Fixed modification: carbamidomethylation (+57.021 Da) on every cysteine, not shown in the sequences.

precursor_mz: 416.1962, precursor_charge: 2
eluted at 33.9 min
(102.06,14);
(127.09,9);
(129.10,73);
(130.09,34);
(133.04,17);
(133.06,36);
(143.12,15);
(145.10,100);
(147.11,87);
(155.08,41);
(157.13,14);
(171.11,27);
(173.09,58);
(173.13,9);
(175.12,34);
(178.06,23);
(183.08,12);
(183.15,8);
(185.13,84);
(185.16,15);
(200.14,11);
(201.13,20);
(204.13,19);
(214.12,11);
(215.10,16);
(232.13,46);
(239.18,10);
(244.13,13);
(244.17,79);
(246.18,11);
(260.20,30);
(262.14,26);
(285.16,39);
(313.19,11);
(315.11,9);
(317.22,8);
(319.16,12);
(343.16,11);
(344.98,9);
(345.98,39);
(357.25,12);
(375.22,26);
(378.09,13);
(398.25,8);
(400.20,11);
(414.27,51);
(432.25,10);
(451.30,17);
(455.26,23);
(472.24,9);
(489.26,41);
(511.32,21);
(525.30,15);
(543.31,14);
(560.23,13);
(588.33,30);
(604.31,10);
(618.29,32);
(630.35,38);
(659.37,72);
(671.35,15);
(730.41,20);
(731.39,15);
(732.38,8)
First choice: CCGPLPK (confident)
Mods: only the fixed ones | Error: -0.0 ppm | Share of listed intensity explained: 21% | Bond coverage: 6 of 6 | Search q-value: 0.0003 | From protein: Uncharacterized protein (g.13460, A0A1B6G8T2) | Residues: 34-40 | Observed mass: 830.378 Da | Stretches of unproven order: none
Annotated peaks: 147.11 [y_1], 244.17 [y_2], 129.10 [y_1-H2O], 130.09 [y_1-NH3], 511.32 [y_5], 133.04 [a_1], 671.35 [y_6], 378.09 [b_3], 357.25 [y_3]

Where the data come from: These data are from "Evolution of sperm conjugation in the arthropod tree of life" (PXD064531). The sample: organism: Cuerna striata; material: spermatostyles (pooled from several males); extract: SDS-PAGE gel slice, in-gel tryptic digest; fraction: gel slice 3. The proteins underwent trypsin digestion. These spectra were measured on Orbitrap Fusion Lumos.